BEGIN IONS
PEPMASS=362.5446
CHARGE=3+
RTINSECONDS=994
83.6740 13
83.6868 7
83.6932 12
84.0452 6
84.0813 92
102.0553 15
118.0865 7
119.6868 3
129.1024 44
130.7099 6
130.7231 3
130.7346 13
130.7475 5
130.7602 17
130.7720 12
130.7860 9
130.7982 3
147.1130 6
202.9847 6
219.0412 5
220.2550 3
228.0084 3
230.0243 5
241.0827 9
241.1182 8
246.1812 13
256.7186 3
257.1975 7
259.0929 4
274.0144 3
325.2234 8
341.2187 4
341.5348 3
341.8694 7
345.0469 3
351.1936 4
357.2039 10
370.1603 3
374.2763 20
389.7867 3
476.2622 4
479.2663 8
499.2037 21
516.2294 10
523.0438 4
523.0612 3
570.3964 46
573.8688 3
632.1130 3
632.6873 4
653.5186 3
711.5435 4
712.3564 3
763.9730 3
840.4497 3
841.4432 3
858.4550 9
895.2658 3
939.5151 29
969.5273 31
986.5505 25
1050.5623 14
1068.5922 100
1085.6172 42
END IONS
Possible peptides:
- KEEEPVKKV: 99%
PTMs: none
Elemental formula: C48H84N12O16
Precursor mass error: -0.8 ppm
Intensity explained: 44%
Cleavages seen: 5 of 8
Protein: Heterogeneous nuclear ribonucleoprotein A/B (HNRNPAB, Q99729)
Position in protein: 203-211
Organism: Homo sapiens
Observed mass: 1084.612 Da
Order taken from the database: P5-V6
Fragment matches:
mz,ion
118.0865,y_1
246.1812,y_2
374.2763,y_3
570.3964,y_5
479.2663,y_8(2+)
516.2294,b_4
712.3564,b_6
840.4497,b_7
341.2187,y_6-18(2+)
939.5151,y_8-18
241.1182,b_2-17
370.1603,b_3-17
499.2037,b_4-17
476.2622,b_8-17(2+)
1085.6172,prec
325.2234,PVK internal
84.0452,imm(E-18)
84.0813,imm(K-17)
102.0553,imm(E)

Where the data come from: Species of origin: Homo sapiens. The sample: material: lung tumor tissue; clinical group: non-small cell lung carcinoma; extract: MHC class I immunoprecipitation (W6/32), eluted peptides. The peptides went into the measurement without being digested by a protease. Recorded on orbitrap.